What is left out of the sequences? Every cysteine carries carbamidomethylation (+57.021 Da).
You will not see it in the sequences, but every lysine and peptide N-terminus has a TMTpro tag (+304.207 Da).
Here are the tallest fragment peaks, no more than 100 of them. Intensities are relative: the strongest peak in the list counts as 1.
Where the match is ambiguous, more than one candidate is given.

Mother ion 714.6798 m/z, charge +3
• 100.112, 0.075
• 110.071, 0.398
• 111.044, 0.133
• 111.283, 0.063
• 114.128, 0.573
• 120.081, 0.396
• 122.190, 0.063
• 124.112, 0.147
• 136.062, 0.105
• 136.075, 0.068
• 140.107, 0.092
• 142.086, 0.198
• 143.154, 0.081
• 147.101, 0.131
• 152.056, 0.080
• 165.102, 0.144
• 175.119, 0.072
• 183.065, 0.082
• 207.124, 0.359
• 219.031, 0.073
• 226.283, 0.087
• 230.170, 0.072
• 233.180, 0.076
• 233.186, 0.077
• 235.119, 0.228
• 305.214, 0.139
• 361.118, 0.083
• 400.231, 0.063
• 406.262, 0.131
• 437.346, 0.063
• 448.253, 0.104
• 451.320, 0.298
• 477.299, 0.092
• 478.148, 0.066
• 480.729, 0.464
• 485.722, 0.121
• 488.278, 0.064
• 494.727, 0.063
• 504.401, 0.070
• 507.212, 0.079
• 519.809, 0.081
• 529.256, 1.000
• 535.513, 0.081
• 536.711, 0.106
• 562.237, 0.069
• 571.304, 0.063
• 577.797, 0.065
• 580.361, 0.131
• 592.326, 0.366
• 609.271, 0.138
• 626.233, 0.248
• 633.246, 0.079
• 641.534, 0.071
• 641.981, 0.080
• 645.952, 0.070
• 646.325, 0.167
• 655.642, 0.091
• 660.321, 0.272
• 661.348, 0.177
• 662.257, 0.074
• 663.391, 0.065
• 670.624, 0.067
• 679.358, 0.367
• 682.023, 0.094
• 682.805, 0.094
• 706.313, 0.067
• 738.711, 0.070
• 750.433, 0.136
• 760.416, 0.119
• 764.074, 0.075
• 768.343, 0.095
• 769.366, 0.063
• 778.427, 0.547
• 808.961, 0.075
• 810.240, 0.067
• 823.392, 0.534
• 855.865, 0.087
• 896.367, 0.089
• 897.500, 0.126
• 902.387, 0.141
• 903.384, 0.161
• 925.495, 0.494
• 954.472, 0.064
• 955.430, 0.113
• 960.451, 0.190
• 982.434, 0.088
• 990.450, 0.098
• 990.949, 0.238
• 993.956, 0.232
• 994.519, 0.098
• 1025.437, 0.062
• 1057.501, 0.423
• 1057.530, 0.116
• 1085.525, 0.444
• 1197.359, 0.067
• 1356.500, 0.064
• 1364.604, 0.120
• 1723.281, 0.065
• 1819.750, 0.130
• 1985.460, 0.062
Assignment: TADSVFCPHY(ph)EK
Reliability: confident
Alternative assignments: n/a
Chemical formula: C80[13C]14H143N18[15N]4O30PS
Precursor mass error: +1.2 ppm
Intensity explained: 55%
Cleavages seen: 11 of 11
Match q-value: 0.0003
Protein: Ephrin-B2 (EFNB2, P52799)
Protein's organism: Homo sapiens
Observed mass: 2141.018 Da
Order taken from the database: none
Interpreted peaks: {"immonium H": 110.071, "immonium F": 120.081, "immonium Y": 136.075, "PH-28 internal": 207.124, "PH internal": 235.119, "intact tag": 305.214, "b1": 406.262, "y1": 451.320, "b2": 477.299, "PHY(ph) internal": 478.148, "y4^2": 480.729, "y5^2": 529.256, "y2": 580.361, "b3": 592.326, "y6^2": 609.271, "b9^2": 660.321, "b4-18": 661.348, "b4": 679.358, "parent-98^3": 682.023, "y7^2": 682.805, "a5": 750.433, "b5-18": 760.416, "b5": 778.427, "y3": 823.392, "a6": 897.500, "b6": 925.495, "y4": 960.451, "y5": 1057.501, "a7": 1057.530, "b7": 1085.525, "y7": 1364.604}

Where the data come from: Organism of origin: Homo sapiens. The sample: material: cultured cancer cells; medium: RPMI-1640 with 10% FBS; extract: phosphotyrosine peptide immunoprecipitation then Fe-NTA enrichment. Enzyme used for proteolysis: trypsin. Fragmentation was carried out by HCD, with Orbitrap Exploris 480 as the instrument.